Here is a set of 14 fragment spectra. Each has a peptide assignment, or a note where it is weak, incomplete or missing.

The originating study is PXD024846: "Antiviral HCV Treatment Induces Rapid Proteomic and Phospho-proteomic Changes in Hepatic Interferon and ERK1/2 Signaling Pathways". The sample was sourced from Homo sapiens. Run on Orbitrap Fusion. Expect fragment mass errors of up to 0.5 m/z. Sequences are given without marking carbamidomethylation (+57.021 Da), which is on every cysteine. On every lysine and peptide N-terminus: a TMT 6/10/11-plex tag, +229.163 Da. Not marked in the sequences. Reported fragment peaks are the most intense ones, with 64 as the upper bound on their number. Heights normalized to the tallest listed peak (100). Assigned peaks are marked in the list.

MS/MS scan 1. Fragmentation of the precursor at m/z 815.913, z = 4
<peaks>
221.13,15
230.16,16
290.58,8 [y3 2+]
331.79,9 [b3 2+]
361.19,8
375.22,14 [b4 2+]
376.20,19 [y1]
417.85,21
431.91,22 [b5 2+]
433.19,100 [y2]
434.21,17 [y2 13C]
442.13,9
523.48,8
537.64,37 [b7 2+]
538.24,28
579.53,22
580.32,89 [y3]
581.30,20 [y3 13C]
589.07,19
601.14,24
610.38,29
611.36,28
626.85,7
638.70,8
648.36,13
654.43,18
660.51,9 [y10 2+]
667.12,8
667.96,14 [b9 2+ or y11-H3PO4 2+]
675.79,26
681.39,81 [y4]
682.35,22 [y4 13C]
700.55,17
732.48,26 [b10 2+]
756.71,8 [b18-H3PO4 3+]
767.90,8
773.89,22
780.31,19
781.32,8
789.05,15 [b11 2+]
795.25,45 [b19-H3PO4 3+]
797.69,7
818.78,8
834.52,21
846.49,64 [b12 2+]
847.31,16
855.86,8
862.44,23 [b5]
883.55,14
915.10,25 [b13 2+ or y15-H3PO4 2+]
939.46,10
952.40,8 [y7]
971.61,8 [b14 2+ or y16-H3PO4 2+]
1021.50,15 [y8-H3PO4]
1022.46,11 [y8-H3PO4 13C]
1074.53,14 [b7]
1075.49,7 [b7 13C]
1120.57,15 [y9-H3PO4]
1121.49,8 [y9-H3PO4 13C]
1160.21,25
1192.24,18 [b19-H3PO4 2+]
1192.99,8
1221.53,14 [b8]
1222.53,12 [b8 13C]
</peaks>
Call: RFESIPDM(ox)LELDHLTVS(ph)GDVTFGK (good, 95%) / RFESIPDM(ox)LELDHLT(ph)VSGDVTFGK (speculative, 5%)
Mods: oxidation on M8 and phosphorylation on S17; Matched intensity: 62%

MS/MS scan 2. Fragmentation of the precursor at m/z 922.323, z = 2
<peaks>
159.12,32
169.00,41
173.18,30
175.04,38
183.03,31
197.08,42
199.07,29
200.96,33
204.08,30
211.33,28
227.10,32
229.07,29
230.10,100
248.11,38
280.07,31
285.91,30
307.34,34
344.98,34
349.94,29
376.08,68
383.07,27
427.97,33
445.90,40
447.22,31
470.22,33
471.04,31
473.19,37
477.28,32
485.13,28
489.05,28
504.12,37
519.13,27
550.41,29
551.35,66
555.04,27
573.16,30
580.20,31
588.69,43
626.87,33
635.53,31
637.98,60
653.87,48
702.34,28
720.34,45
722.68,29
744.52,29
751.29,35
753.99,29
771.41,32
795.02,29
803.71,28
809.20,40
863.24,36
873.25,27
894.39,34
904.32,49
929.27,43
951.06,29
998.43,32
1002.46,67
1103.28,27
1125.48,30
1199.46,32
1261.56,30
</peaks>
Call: unassigned

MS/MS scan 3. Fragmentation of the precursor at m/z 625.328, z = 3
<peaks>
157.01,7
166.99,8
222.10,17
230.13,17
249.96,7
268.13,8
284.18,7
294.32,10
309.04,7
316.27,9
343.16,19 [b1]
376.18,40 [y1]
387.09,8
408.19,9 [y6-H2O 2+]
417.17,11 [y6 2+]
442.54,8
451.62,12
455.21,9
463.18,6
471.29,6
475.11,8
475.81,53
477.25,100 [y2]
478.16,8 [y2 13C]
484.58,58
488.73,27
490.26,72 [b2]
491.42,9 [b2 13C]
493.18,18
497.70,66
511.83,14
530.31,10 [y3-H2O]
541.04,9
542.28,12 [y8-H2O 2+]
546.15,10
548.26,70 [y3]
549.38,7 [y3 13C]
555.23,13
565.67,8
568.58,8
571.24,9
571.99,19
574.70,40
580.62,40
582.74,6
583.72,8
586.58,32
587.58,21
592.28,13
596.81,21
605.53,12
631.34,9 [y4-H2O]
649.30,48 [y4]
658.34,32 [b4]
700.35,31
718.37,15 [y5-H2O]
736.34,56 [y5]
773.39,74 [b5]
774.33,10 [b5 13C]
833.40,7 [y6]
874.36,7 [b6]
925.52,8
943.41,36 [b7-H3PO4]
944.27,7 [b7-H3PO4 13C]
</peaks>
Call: LFPADTS(ph)PSTATK (good, 95%)
Mods: phosphorylation on S7; Matched intensity: 49%

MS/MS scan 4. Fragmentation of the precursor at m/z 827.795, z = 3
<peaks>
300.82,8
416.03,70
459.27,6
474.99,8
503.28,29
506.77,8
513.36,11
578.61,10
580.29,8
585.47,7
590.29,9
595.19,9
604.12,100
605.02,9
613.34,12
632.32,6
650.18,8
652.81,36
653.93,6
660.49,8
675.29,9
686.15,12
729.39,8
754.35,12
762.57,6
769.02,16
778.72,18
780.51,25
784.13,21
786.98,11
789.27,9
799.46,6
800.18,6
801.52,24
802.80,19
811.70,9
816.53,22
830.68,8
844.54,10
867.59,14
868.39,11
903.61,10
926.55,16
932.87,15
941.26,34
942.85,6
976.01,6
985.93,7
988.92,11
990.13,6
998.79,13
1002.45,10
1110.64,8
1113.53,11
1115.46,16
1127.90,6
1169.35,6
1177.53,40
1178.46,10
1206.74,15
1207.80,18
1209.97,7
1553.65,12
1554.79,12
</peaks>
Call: unidentified

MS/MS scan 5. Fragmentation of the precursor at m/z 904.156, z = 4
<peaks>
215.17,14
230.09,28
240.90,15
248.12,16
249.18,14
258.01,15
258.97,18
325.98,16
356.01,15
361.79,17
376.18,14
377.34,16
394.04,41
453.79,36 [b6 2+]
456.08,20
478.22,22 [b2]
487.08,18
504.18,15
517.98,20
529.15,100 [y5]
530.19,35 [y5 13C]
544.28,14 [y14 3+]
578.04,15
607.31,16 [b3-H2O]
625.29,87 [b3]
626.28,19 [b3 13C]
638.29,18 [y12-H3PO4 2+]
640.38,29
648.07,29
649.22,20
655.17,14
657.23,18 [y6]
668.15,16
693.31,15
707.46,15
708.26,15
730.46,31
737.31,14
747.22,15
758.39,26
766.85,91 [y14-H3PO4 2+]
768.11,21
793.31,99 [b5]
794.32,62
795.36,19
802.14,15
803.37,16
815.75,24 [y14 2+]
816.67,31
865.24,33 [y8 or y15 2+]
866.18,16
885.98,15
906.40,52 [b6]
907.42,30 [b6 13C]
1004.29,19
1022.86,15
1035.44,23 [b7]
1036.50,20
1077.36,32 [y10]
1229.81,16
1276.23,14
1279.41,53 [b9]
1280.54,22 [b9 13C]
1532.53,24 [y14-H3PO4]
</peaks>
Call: FTFPALEEDVIYDDVPCES(ph)PDAHQPGAER (firm, 99%)
Mods: phosphorylation on S19; Matched intensity: 50%

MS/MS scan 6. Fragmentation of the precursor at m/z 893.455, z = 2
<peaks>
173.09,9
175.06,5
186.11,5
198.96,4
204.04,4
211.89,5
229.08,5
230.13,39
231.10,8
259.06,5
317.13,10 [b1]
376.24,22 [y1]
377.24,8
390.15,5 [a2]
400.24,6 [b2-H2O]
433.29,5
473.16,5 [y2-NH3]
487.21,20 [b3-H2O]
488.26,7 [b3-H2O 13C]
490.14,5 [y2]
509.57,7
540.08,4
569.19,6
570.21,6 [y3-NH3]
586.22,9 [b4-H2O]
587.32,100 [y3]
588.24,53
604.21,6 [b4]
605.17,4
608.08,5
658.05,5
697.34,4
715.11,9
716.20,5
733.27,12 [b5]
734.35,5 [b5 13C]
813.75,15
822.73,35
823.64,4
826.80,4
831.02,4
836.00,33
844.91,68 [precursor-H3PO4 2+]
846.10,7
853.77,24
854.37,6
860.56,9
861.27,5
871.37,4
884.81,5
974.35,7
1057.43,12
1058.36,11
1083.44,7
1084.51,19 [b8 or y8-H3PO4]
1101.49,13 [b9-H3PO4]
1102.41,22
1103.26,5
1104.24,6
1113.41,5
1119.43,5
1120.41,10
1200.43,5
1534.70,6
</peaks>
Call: STSVELT(ph)GDPNK (good, 90%) / STS(ph)VELTGDPNK (speculative, 5%)
Mods: phosphorylation on T7; Matched intensity: 41%

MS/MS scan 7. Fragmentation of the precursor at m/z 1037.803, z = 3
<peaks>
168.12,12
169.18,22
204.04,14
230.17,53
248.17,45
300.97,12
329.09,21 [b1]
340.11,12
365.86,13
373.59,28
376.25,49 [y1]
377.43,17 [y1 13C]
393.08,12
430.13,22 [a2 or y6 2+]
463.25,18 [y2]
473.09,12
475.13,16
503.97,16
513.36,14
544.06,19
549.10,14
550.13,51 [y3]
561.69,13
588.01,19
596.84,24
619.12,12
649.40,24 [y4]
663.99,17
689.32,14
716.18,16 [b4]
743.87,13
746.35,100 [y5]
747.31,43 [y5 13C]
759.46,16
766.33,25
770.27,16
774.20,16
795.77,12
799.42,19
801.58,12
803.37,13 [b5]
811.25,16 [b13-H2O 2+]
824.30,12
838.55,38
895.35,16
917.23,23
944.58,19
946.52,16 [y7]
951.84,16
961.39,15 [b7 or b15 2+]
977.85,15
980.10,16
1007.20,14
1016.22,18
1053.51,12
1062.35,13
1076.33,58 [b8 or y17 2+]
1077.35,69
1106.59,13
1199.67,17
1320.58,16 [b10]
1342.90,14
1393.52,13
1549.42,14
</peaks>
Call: VEEESTGDPFGFDS(ph)DDESLPVSSK (good, 90%) / VEEESTGDPFGFDSDDES(ph)LPVSSK (speculative, 10%)
Mods: phosphorylation on S14; Matched intensity: 36%

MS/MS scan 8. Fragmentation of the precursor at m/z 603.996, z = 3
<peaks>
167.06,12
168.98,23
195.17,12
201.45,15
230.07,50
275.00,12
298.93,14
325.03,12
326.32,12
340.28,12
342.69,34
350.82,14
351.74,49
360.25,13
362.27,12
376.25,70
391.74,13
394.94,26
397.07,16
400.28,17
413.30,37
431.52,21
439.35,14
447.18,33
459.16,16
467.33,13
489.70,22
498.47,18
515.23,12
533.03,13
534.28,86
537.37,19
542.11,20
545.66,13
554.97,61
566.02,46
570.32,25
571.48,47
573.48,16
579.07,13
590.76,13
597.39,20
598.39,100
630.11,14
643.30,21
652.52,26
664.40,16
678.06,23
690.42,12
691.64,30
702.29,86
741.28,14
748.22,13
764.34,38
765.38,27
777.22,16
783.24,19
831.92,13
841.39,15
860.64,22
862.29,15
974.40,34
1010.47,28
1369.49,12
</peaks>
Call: unknown

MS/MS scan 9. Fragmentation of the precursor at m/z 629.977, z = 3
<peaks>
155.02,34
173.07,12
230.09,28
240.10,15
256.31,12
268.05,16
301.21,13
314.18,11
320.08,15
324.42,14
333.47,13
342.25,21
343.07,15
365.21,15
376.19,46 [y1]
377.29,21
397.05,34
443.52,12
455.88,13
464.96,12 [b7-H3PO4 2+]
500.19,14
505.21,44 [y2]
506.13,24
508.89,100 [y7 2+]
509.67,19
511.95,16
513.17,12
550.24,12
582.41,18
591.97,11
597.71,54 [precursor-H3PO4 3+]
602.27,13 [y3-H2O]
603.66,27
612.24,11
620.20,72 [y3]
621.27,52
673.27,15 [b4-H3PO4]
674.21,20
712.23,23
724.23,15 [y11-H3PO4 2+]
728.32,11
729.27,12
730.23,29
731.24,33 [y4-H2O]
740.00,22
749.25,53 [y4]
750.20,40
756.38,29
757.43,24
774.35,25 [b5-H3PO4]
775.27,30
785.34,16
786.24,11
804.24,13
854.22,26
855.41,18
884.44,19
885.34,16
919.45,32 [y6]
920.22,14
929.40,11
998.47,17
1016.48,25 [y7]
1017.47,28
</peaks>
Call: LTS(ph)CTPGLEDEK (tentative, 55%) / LTSCT(ph)PGLEDEK (speculative, 25%) / LT(ph)SCTPGLEDEK (speculative, 15%)

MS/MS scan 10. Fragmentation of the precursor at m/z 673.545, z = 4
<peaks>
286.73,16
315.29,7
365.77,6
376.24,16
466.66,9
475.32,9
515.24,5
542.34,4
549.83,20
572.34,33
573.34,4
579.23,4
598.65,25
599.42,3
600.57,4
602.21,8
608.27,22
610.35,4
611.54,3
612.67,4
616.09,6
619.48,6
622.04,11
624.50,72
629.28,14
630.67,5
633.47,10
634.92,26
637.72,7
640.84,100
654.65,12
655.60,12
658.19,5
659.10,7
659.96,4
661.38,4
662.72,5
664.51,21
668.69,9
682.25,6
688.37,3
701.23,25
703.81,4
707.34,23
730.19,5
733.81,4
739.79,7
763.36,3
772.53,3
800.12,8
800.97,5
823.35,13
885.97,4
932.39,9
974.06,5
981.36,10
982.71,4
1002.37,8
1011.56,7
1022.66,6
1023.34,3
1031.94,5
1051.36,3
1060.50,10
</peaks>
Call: not identified

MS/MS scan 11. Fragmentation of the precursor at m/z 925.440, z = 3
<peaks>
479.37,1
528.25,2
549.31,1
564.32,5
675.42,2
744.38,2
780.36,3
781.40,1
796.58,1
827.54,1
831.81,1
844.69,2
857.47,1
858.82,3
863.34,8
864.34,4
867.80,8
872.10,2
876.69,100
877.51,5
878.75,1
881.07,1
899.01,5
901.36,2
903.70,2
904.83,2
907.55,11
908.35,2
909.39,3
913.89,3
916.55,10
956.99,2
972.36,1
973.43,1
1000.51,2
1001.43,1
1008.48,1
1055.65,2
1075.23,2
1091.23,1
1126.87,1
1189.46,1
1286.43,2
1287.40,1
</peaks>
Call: unassigned

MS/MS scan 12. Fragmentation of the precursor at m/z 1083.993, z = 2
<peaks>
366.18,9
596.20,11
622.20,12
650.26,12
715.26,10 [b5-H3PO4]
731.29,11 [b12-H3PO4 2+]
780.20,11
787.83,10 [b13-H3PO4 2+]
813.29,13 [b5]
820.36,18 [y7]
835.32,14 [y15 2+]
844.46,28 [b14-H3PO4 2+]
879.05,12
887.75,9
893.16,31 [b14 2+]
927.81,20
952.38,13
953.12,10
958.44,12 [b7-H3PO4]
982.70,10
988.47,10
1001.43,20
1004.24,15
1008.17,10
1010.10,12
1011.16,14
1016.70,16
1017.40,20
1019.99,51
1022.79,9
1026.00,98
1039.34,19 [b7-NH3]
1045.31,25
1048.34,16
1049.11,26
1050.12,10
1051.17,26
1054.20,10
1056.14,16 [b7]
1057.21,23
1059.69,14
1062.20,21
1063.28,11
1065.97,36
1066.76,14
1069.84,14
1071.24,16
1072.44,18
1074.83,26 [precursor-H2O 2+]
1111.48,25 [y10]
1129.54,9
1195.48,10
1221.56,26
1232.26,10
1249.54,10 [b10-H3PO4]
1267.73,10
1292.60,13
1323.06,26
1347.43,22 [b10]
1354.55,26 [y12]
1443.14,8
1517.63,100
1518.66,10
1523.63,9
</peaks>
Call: TS(ph)SLDNEGPHPDLLSFE (tentative, 50%) / TSS(ph)LDNEGPHPDLLSFE (speculative, 35%) / T(ph)SSLDNEGPHPDLLSFE (speculative, 10%)

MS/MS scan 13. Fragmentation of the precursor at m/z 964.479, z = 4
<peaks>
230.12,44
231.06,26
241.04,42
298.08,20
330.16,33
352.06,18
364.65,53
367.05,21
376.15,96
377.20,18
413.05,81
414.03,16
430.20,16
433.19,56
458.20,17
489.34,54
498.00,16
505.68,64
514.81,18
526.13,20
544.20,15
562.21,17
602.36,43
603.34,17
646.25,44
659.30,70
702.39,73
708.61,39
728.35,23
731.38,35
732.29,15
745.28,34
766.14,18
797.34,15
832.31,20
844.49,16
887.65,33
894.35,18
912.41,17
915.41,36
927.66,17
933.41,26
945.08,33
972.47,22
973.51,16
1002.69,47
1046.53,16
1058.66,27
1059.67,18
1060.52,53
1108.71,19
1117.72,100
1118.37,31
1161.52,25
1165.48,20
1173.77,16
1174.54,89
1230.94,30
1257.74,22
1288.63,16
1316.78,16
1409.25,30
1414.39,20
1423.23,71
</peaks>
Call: no reliable match

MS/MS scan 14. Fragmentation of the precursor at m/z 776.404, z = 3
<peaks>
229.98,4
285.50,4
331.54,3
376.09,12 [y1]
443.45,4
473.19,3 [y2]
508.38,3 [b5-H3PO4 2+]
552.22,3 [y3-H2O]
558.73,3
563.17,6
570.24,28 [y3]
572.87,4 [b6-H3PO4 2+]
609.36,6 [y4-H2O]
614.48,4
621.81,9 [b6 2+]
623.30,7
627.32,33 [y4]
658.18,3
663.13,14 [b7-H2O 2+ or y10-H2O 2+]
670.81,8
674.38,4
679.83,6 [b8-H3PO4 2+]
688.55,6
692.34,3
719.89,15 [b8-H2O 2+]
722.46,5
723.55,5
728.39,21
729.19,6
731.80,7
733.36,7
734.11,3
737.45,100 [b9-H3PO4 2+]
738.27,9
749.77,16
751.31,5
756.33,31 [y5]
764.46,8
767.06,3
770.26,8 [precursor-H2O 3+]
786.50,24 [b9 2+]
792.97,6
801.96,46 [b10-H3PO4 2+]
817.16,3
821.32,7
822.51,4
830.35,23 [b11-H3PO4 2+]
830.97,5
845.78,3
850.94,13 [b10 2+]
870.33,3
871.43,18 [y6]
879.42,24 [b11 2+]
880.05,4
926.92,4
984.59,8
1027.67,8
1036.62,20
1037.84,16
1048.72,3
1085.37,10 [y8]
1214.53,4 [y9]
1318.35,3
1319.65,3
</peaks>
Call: ETKS(ph)EETLDEGPPK (fair, 75%) / ET(ph)KSEETLDEGPPK (speculative, 20%)